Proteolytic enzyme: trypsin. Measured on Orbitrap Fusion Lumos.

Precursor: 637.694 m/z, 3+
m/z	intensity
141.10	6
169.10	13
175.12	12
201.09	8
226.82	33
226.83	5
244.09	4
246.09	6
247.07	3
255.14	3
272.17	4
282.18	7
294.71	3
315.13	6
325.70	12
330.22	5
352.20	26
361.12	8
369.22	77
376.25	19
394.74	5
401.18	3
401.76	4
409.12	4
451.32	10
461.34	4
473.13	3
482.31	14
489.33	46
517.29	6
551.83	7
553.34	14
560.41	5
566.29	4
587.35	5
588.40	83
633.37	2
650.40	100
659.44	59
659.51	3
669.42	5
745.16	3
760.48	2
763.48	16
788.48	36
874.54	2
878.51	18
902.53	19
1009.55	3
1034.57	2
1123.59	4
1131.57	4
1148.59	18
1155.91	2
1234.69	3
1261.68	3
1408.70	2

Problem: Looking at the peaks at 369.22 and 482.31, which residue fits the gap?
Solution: The gap is 113.09, which matches leucine or isoleucine (L/I), residue mass 113.08.

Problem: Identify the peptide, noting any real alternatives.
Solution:
#1 [TMTpro]-ALVAENMDLPAIPPR (prob. 99%)

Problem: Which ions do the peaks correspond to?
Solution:
141.10  int(PA-CO)
169.10  int(PA)
175.12  y1
201.09  int(AE)
244.09  int(EN)
246.09  int(NM)
247.07  int(MD)
255.14  y2-NH3
272.17  y2
282.18  int(LPA)
315.13  int(AEN)
325.70  y6(2+)
352.20  y3-NH3
361.12  int(NMD)
369.22  y3
376.25  b1
461.34  a2
482.31  y4
489.33  b2
553.34  y5
560.41  a3
588.40  b3
633.37  y6-NH3
650.40  y6
659.44  b4
760.48  a5
763.48  y7
788.48  b5
878.51  y8
902.53  b6
1009.55  y9
1123.59  y10
1131.57  b8-NH3
1148.59  b8
1261.68  b9

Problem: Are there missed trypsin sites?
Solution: Missed cleavages: none.

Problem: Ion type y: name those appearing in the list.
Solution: y1, y2, y3, y4, y5, y6, y7, y8, y9 and y10.